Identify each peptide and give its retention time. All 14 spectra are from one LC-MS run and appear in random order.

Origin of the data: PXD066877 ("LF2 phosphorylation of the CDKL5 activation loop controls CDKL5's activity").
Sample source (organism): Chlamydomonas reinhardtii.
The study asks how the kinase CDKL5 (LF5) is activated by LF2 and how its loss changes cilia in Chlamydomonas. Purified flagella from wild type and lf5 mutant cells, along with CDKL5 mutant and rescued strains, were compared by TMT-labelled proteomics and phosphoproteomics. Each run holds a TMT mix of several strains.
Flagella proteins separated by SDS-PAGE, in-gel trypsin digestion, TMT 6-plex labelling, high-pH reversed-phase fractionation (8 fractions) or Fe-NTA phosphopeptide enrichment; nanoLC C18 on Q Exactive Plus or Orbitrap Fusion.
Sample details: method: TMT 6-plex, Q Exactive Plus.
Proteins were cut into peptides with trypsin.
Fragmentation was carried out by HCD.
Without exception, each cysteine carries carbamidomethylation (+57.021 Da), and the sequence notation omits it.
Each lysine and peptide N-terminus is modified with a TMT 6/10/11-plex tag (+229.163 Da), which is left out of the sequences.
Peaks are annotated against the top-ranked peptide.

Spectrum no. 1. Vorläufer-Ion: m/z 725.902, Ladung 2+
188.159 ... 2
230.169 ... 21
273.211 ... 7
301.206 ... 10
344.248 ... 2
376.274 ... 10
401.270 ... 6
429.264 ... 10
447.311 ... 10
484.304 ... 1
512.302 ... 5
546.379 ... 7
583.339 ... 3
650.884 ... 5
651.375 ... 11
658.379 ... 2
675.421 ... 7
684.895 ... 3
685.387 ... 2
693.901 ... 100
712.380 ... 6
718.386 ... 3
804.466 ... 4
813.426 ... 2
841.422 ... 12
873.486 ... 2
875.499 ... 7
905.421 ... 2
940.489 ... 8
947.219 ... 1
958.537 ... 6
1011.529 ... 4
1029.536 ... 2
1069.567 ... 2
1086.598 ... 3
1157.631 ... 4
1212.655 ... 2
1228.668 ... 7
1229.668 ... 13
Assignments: 376.274 = y_1 +K; 447.311 = y_2 +A; 546.379 = y_3 +V; 675.421 = y_4 +E; 804.466 = y_5 +E; 875.499 = y_6 +A; 301.206 = b_1 +A; 429.264 = b_2 +Q; 905.421 = b_6; 958.537 = y_7-64; 1086.598 = y_8-64; 512.302 = b_3-64; 583.339 = b_4-64; 712.380 = b_5-64; 841.422 = b_6-64; 940.489 = b_7-64; 1011.529 = b_8-64; 273.211 = a_1; 401.270 = a_2; 693.901 = precursor-64^2; 230.169 = intact tag
Candidates, best first:
* AQM(+15.99)AEEVAK - almost certain, 99%
Recorded at 166.9 min

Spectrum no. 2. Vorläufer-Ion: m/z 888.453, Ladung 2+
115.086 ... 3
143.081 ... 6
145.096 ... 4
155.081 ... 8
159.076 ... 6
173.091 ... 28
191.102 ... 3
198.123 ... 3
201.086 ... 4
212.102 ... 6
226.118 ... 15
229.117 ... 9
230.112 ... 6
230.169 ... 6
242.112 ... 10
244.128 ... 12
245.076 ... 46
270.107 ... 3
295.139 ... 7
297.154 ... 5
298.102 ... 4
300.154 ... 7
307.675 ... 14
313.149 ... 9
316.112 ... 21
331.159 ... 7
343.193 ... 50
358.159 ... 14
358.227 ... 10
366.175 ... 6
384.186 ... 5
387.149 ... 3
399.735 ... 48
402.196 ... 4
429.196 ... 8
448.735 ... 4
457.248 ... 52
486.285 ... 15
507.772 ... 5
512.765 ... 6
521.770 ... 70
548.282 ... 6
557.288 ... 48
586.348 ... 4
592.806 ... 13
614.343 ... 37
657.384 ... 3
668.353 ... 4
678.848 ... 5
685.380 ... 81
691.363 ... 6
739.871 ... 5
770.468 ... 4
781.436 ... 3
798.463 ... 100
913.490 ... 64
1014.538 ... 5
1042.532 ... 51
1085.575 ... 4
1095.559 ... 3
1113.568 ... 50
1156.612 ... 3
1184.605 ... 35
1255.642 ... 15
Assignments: 191.102 = y_2 +AT; 358.227 = b_1 +Q; 486.285 = b_2 +Q; 614.343 = b_3 +Q; 685.380 = b_4 +A; 798.463 = b_5 +L; 913.490 = b_6 +D; 1042.532 = b_7 +E; 1113.568 = b_8 +A; 1184.605 = b_9 +A; 1255.642 = b_10 +A; 173.091 = y_2-18; 244.128 = y_3-18; 331.159 = y_4-18; 402.196 = y_5-18; 668.353 = b_4-17; 781.436 = b_5-17; 1095.559 = b_8-18; 586.348 = a_3; 657.384 = a_4; 770.468 = a_5; 1014.538 = a_7; 1085.575 = a_8; 1156.612 = a_9; 115.086 = internal-AA-28; 143.081 = internal-AA; 159.076 = internal-AS; 201.086 = internal-EA; 212.102 = internal-ASA-18; 229.117 = internal-LD; 230.112 = internal-ASA; 245.076 = internal-DE; 298.102 = internal-DEA-18; 300.154 = internal-ALD; 316.112 = internal-DEA; 358.159 = internal-LDE; 387.149 = internal-DEAA; 429.196 = internal-ALDE; 230.169 = intact tag
Candidates, best first:
* QQQALDEAAATASAAT - almost certain, 99%
Recorded at 229.0 min

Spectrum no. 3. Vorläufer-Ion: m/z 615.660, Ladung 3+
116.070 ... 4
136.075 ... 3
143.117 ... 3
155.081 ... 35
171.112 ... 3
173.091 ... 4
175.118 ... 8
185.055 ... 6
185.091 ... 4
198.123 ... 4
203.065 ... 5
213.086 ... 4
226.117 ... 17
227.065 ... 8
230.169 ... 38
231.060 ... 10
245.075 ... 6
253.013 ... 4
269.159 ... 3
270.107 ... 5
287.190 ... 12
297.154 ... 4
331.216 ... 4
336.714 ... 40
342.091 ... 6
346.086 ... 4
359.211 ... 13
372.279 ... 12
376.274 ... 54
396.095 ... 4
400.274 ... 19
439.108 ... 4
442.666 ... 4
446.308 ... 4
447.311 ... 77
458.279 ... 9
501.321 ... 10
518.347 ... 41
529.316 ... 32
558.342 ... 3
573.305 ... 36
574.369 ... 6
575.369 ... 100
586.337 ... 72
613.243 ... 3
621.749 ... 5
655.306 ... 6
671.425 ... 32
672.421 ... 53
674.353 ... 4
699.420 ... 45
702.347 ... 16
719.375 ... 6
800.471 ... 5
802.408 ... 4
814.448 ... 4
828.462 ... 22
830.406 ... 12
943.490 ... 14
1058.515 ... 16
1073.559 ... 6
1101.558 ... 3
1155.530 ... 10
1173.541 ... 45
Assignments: 376.274 = y_1 +K; 447.311 = y_2 +A; 518.347 = y_3 +A; 575.369 = y_4 +G; 672.421 = y_5 +P; 336.714 = y_5^2; 287.190 = b_1 +G; 400.274 = b_2 +L; 529.316 = b_3 +E; 586.337 = b_4 +G; 699.420 = b_5 +L; 828.462 = b_6 +E; 943.490 = b_7 +D; 1058.515 = b_8 +D; 1173.541 = b_9 +D; 558.342 = y_4-17; 1155.530 = b_9-18; 372.279 = a_2; 501.321 = a_3; 671.425 = a_5; 800.471 = a_6; 143.117 = internal-GL-28; 155.081 = internal-PG; 171.112 = internal-GL; 185.091 = internal-DP-28; 203.065 = internal-DD-28; 213.086 = internal-DP; 226.117 = internal-PGA; 227.065 = internal-ED-18; 231.060 = internal-DD; 245.075 = internal-ED; 270.107 = internal-DPG; 297.154 = internal-PGAA; 346.086 = internal-DDD; 230.169 = intact tag
Candidates, best first:
* GLEGLEDDDPGAAK - almost certain, 99%
Recorded at 228.5 min

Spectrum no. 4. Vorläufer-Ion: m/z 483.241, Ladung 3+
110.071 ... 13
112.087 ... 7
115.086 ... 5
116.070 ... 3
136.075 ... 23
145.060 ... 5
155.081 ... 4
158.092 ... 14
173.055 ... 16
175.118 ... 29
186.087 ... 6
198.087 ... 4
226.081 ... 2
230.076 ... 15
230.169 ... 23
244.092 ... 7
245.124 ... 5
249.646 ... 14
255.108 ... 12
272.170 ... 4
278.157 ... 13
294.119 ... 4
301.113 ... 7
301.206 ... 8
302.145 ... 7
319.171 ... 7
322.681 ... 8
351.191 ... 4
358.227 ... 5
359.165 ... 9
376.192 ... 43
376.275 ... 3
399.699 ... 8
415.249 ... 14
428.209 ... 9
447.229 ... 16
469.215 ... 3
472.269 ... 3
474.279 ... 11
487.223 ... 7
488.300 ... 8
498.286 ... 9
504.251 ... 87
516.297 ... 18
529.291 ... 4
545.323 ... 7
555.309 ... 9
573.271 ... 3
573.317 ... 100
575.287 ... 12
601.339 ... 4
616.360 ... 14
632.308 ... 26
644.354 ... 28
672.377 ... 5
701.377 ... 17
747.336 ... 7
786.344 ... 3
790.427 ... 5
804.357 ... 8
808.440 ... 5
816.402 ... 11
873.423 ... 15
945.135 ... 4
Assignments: 175.118 = y_1 +R; 319.171 = y_3 +GS; 376.192 = y_4 +G; 447.229 = y_5 +A; 504.251 = y_6 +G; 575.287 = y_7 +A; 632.308 = y_8 +G; 747.336 = y_9 +D; 804.357 = y_10 +G; 301.206 = b_1 +A; 358.227 = b_2 +G; 415.249 = b_3 +G; 516.297 = b_4 +T; 573.317 = b_5 +G; 644.354 = b_6 +A; 701.377 = b_7 +G; 816.402 = b_8 +D; 873.423 = b_9 +G; 158.092 = y_1-17; 245.124 = y_2-17; 302.145 = y_3-17; 359.165 = y_4-17; 487.223 = y_6-17; 786.344 = y_10-18; 498.286 = b_4-18; 555.309 = b_5-18; 488.300 = a_4; 545.323 = a_5; 616.360 = a_6; 145.060 = internal-GS; 173.055 = internal-GD; 186.087 = internal-GAG; 230.076 = internal-GDG; 244.092 = internal-AGD; 301.113 = internal-GAGD; 112.087 = immonium R-17; 230.169 = intact tag
Candidates, best first:
* AGGTGAGDGAGAGGSR - almost certain, 99%
Recorded at 86.5 min

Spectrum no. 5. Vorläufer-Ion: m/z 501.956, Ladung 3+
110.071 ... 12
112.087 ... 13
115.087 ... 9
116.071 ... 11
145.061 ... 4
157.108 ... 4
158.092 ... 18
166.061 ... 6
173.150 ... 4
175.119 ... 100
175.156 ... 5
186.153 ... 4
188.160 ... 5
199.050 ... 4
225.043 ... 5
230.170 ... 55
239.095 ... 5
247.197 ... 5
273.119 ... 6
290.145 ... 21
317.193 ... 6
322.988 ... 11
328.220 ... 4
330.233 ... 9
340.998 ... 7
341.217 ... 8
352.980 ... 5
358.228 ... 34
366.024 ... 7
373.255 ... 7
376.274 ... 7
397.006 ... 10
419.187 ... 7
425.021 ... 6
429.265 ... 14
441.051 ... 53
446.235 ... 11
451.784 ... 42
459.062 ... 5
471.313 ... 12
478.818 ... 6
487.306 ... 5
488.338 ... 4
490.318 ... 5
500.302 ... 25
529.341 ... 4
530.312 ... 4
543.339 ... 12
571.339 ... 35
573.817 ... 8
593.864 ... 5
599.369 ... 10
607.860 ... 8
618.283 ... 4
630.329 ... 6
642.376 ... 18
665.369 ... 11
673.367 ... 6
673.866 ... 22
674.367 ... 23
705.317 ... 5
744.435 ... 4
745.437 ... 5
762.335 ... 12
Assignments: 175.119 = y_1 +R; 290.145 = y_2 +D; 419.187 = y_3 +E; 573.817 = y_7^2; 358.228 = b_1 +Q; 471.313 = b_2 +L; 599.369 = b_3 +Q; 478.818 = b_4^2 +K; 543.339 = b_5^2 +E; 607.860 = b_6^2 +E; 665.369 = b_7^2 +D; 157.108 = y_1-18; 158.092 = y_1-17; 273.119 = y_2-17; 330.233 = a_1; 112.087 = immonium R-17; 230.170 = intact tag
Candidates, best first:
* QLQKEEDR - almost certain, 99%
Probably co-isolated: QAAAAVGSGDEAAR, charge 3, m/z 501.60; its peaks: 317.193 = y_3; 429.265 = b_2; 446.235 = y_4; 500.302 = b_3; 571.339 = b_4; 618.283 = y_6; 642.376 = b_5; 705.317 = y_7; 762.335 = y_8
Recorded at 132.6 min

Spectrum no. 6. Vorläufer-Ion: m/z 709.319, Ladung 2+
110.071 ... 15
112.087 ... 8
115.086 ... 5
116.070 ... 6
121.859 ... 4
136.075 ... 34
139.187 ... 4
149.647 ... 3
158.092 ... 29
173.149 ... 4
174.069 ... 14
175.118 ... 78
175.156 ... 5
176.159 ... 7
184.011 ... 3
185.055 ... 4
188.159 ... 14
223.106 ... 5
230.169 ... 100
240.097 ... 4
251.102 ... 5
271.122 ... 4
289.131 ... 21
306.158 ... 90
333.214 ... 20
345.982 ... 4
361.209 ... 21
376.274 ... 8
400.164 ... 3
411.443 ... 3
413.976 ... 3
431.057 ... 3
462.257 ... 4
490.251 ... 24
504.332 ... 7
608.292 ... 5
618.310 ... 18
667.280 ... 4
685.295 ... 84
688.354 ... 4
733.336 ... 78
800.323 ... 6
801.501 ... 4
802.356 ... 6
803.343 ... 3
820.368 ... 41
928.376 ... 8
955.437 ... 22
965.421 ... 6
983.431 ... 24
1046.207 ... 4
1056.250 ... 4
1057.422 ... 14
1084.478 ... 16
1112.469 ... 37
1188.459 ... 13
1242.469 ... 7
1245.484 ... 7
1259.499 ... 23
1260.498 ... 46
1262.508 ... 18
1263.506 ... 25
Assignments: 175.118 = y_1 +R; 306.158 = y_2 +M; 685.295 = y_5 +SYE; 800.323 = y_6 +D; 928.376 = y_7 +Q; 1057.422 = y_8 +E; 361.209 = b_1 +M; 490.251 = b_2 +E; 618.310 = b_3 +Q; 733.336 = b_4 +D; 820.368 = b_5 +S; 983.431 = b_6 +Y; 1112.469 = b_7 +E; 158.092 = y_1-17; 289.131 = y_2-17; 667.280 = y_5-18; 802.356 = b_5-18; 803.343 = b_5-17; 965.421 = b_6-18; 333.214 = a_1; 462.257 = a_2; 955.437 = a_6; 1084.478 = a_7; 223.106 = internal-SY-28; 251.102 = internal-SY; 112.087 = immonium R-17; 136.075 = immonium Y; 230.169 = intact tag
Candidates, best first:
* MEQDSYEMR - almost certain, 99%
Recorded at 190.4 min

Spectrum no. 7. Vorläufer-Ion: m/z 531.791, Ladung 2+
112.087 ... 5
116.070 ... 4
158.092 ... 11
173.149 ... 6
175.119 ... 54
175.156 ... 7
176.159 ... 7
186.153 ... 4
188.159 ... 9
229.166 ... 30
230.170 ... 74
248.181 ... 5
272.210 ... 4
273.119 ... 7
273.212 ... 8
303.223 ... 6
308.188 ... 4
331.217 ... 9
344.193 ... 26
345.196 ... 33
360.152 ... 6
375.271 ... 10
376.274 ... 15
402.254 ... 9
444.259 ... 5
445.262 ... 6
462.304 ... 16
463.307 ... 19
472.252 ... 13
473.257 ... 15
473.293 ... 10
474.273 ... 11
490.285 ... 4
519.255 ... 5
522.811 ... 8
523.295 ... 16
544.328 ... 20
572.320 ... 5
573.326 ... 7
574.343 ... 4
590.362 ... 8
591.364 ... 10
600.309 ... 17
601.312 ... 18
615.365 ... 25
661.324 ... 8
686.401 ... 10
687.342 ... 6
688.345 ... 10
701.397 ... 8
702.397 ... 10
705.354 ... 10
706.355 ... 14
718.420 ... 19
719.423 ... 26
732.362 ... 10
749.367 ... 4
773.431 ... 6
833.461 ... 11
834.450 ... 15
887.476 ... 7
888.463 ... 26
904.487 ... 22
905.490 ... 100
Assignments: 175.119 = y_1 +R; 519.255 = y_5; 661.324 = y_7 +AA; 732.362 = y_8 +A; 331.217 = b_1 +T; 402.254 = b_2 +A; 473.293 = b_3 +A; 544.328 = b_4 +A; 615.365 = b_5 +A; 686.401 = b_6 +A; 773.431 = b_7 +S; 888.463 = b_8 +D; 158.092 = y_1-17; 273.119 = y_2-17; 360.152 = y_3-17; 303.223 = a_1; 112.087 = immonium R-17; 230.170 = intact tag
Candidates, best first:
* TAAAAASDR - almost certain, 99%
Recorded at 87.9 min

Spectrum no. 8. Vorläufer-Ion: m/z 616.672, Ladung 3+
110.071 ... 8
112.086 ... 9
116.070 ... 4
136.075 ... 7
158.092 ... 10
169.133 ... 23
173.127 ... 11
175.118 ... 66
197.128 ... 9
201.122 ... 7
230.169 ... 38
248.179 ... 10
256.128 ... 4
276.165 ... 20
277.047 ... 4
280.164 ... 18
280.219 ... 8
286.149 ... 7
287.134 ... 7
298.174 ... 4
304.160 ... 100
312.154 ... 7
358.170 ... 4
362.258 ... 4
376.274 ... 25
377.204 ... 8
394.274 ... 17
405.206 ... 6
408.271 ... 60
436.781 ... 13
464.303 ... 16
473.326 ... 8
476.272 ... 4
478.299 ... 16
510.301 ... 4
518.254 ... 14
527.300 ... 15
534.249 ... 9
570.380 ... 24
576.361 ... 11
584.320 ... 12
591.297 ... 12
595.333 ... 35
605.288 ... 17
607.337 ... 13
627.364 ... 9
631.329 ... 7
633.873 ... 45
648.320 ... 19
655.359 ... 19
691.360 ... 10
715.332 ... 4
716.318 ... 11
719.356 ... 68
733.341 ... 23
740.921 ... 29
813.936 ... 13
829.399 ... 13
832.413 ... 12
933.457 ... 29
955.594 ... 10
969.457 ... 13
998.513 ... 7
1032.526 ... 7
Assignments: 175.118 = y_1 +R; 304.160 = y_2 +E; 518.254 = y_4 +VD; 829.399 = y_7 +PVD; 408.271 = b_3^2 +KLD; 436.781 = b_4^2 +G; 510.301 = b_5^2 +M(+15.99); 158.092 = y_1-17; 286.149 = y_2-18; 287.134 = y_2-17; 969.457 = y_9-64; 955.594 = b_5-64; 595.333 = precursor-64^3; 312.154 = internal-PVD; 112.086 = immonium R-17; 230.169 = intact tag
Candidates, best first:
* KLDGM(+15.99)PVDVDER - highly likely, 95%
Recorded at 198.2 min

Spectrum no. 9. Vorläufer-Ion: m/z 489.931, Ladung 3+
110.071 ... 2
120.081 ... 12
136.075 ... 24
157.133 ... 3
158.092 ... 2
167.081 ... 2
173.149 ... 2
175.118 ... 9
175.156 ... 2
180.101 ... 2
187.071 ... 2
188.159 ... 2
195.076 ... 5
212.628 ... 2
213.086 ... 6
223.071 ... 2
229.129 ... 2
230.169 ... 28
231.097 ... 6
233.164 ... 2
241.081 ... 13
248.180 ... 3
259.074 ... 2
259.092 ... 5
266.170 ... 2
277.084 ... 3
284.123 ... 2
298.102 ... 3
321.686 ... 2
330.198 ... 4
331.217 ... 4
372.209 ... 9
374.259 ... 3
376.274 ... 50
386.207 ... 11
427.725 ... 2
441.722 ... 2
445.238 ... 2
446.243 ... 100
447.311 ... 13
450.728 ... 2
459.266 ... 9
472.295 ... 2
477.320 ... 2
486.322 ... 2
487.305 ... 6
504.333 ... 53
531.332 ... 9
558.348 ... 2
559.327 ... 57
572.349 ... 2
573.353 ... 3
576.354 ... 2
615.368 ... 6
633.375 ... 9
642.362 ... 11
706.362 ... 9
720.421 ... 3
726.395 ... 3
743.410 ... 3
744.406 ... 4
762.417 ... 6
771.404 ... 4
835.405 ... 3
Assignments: 376.274 = y_1 +K; 447.311 = y_2 +A; 504.333 = y_3 +G; 633.375 = y_4 +E; 762.417 = y_5 +E; 331.217 = b_1 +T; 446.243 = b_2 +D; 559.327 = b_3 +I; 706.362 = b_4 +M(+15.99); 835.405 = b_5 +E; 486.322 = y_3-18; 487.305 = y_3-17; 615.368 = y_4-18; 744.406 = y_5-18; 642.362 = b_4-64; 771.404 = b_5-64; 531.332 = a_3; 187.071 = internal-EG; 231.097 = internal-EE-28; 241.081 = internal-EE-18; 259.074 = internal-M(+15.99)E-18; 259.092 = internal-EE; 277.084 = internal-M(+15.99)E; 230.169 = intact tag
Candidates, best first:
* TDIM(+15.99)EEGAK - almost certain, 99%
Recorded at 173.0 min

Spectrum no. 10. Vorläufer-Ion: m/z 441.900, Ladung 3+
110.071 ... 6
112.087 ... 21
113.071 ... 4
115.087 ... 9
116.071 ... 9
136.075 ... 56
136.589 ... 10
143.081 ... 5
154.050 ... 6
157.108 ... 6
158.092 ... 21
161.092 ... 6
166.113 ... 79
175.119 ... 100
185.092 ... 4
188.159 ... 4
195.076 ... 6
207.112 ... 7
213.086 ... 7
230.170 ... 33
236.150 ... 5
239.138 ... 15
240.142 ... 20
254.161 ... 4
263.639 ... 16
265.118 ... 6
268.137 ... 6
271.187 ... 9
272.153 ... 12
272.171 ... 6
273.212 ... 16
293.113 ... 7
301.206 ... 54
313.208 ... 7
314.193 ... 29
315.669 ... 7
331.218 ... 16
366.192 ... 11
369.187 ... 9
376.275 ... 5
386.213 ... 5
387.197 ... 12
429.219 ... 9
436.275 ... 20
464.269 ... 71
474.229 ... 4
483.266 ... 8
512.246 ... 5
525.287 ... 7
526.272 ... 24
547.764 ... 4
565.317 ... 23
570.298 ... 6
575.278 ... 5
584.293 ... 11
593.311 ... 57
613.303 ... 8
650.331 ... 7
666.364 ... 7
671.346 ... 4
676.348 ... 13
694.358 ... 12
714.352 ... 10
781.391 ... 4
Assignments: 175.119 = y_1 +R; 331.218 = y_2 +R; 166.113 = y_2^2; 272.153 = y_4^2 +PD; 315.669 = y_5^2 +S; 366.192 = y_6^2 +T; 512.246 = y_8^2 +YE; 301.206 = b_1 +A; 464.269 = b_2 +Y; 593.311 = b_3 +E; 694.358 = b_4 +T; 781.391 = b_5 +S; 157.108 = y_1-18; 158.092 = y_1-17; 313.208 = y_2-18; 314.193 = y_2-17; 429.219 = y_3-17; 525.287 = y_4-18; 526.272 = y_4-17; 263.639 = y_4-17^2; 613.303 = y_5-17; 714.352 = y_6-17; 676.348 = b_4-18; 273.212 = a_1; 436.275 = a_2; 565.317 = a_3; 666.364 = a_4; 185.092 = internal-SP; 213.086 = internal-PD; 265.118 = internal-YE-28; 293.113 = internal-YE; 369.187 = internal-PDR; 112.087 = immonium R-17; 136.075 = immonium Y; 230.170 = intact tag
Candidates, best first:
* AYETSPDRR - almost certain, 99%
Recorded at 102.0 min

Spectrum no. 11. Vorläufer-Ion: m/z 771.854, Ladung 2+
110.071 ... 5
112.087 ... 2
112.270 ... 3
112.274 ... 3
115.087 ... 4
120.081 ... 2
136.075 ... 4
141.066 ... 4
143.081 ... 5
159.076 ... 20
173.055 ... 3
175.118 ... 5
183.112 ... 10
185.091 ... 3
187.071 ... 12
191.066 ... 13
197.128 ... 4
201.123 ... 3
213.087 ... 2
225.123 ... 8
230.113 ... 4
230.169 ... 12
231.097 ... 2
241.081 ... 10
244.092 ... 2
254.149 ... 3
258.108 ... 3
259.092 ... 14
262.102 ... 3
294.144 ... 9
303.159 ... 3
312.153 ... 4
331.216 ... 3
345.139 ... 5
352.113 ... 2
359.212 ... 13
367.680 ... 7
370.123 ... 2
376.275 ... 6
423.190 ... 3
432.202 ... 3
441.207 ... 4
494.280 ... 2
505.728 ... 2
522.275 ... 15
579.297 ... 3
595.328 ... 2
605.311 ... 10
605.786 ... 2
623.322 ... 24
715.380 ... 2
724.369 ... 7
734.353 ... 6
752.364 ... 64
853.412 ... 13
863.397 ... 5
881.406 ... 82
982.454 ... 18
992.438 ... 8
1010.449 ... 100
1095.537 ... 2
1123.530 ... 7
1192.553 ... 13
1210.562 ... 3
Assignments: 191.066 = y_2 +DG; 262.102 = y_3 +A; 359.212 = b_1 +E; 522.275 = b_2 +Y; 623.322 = b_3 +T; 752.364 = b_4 +E; 881.406 = b_5 +E; 1010.449 = b_6 +E; 1123.530 = b_7 +L; 1210.562 = b_8 +S; 173.055 = y_2-18; 244.092 = y_3-18; 605.311 = b_3-18; 734.353 = b_4-18; 863.397 = b_5-18; 992.438 = b_6-18; 1192.553 = b_8-18; 331.216 = a_1; 494.280 = a_2; 595.328 = a_3; 724.369 = a_4; 853.412 = a_5; 982.454 = a_6; 1095.537 = a_7; 115.087 = internal-AA-28; 141.066 = internal-SA-18; 143.081 = internal-AA; 159.076 = internal-SA; 183.112 = internal-LS-18; 187.071 = internal-AD; 201.123 = internal-LS; 213.087 = internal-TE-18; 230.113 = internal-SAA; 231.097 = internal-TE; 241.081 = internal-EE-18; 258.108 = internal-AAD; 259.092 = internal-EE; 345.139 = internal-SAAD; 136.075 = immonium Y; 230.169 = intact tag
Candidates, best first:
* EYTEEELSAADG - almost certain, 99%
Recorded at 227.0 min

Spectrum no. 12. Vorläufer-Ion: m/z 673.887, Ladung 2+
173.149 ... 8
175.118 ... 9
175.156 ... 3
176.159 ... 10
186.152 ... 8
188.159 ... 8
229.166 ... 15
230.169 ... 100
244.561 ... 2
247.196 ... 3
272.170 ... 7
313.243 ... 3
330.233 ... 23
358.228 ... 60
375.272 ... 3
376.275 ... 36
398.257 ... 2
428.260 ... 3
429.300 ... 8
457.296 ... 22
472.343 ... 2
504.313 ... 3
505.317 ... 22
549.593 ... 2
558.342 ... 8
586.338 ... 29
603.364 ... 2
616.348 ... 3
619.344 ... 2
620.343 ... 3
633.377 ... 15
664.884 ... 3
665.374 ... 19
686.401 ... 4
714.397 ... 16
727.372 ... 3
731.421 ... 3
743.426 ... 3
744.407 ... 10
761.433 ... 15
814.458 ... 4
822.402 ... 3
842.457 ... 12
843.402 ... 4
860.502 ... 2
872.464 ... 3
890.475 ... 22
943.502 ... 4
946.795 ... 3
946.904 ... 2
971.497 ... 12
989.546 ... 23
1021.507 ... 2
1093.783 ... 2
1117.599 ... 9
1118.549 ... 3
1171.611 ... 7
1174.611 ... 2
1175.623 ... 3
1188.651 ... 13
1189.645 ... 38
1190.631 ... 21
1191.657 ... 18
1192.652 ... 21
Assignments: 376.275 = y_1 +K; 505.317 = y_2 +E; 633.377 = y_3 +Q; 761.433 = y_4 +Q; 890.475 = y_5 +E; 989.546 = y_6 +V; 358.228 = b_1 +Q; 457.296 = b_2 +V; 586.338 = b_3 +E; 714.397 = b_4 +Q; 842.457 = b_5 +Q; 971.497 = b_6 +E; 616.348 = y_3-17; 743.426 = y_4-18; 744.407 = y_4-17; 872.464 = y_5-18; 330.233 = a_1; 429.300 = a_2; 558.342 = a_3; 686.401 = a_4; 814.458 = a_5; 943.502 = a_6; 664.884 = precursor-18^2; 665.374 = precursor-17^2; 230.169 = intact tag
Candidates, best first:
* QVEQQEK - almost certain, 99%
Recorded at 129.2 min

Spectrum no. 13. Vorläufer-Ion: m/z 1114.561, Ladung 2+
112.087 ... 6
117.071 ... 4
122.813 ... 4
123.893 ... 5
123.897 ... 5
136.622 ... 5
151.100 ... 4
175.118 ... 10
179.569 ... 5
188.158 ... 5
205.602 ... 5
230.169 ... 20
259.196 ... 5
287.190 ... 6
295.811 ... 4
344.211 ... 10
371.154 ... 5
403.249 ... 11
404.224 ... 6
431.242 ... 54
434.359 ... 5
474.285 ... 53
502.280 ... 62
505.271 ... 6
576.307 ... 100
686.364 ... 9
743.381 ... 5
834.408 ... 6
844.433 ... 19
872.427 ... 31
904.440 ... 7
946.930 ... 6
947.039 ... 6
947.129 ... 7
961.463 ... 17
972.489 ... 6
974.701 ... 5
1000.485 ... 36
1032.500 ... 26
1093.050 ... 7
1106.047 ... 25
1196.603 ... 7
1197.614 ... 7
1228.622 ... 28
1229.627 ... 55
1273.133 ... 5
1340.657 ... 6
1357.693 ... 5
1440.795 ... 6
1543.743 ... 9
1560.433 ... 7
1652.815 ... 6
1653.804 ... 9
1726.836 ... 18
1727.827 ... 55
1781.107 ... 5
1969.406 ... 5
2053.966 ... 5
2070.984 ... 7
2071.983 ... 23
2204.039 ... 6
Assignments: 175.118 = y_1 +R; 404.224 = y_4 +AAS; 505.271 = y_5 +T; 576.307 = y_6 +A; 904.440 = y_10; 961.463 = y_11 +G; 1032.500 = y_12 +A; 1228.622 = y_14 +PV; 1726.836 = y_19; 287.190 = b_1 +G; 344.211 = b_2 +G; 431.242 = b_3 +S; 502.280 = b_4 +A; 686.364 = b_6 +PS; 743.381 = b_7 +G; 872.427 = b_8 +E; 1000.485 = b_9 +Q; 1196.603 = b_11 +PV; 259.196 = a_1; 403.249 = a_3; 474.285 = a_4; 844.433 = a_8; 972.489 = a_9; 1106.047 = precursor-17^2; 371.154 = internal-PSGE; 112.087 = immonium R-17; 230.169 = intact tag; 1197.614 = b_11 iso1
Candidates, best first:
* GGSAPSGEQPVAGAAADATAASR - almost certain, 99%
Recorded at 197.8 min

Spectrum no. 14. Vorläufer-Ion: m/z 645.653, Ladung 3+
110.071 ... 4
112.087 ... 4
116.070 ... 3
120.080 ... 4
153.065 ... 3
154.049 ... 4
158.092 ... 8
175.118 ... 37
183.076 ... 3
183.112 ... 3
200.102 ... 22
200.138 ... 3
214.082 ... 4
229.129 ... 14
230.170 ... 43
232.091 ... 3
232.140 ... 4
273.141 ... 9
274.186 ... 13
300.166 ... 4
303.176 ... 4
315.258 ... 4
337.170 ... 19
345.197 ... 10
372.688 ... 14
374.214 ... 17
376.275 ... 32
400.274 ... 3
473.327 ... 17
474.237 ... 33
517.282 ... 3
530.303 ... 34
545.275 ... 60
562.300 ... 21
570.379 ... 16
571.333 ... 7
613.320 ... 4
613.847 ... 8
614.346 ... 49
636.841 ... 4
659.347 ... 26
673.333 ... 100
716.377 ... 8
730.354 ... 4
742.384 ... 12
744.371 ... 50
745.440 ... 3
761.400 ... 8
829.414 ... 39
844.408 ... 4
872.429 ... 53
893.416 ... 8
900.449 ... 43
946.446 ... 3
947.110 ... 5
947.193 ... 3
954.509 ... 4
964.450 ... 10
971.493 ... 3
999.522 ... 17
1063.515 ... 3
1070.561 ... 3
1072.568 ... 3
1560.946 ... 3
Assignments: 175.118 = y_1 +R; 303.176 = y_2 +Q; 374.214 = y_3 +A; 530.303 = y_5 +GV; 659.347 = y_6 +E; 893.416 = y_8 +SM(+15.99); 964.450 = y_9 +A; 1063.515 = y_10 +V; 345.197 = b_1 +D; 474.237 = b_2 +E; 545.275 = b_3 +A; 673.333 = b_4 +Q; 744.371 = b_5 +A; 872.429 = b_6 +Q; 971.493 = b_7 +V; 158.092 = y_1-17; 742.384 = y_7-64; 829.414 = y_8-64; 900.449 = y_9-64; 946.446 = y_9-18; 999.522 = y_10-64; 517.282 = a_3; 716.377 = a_5; 200.102 = internal-AQ; 112.087 = immonium R-17; 230.170 = intact tag
Candidates, best first:
* DEAQAQVASM(+15.99)EGVAQR - almost certain, 99%
Recorded at 173.2 min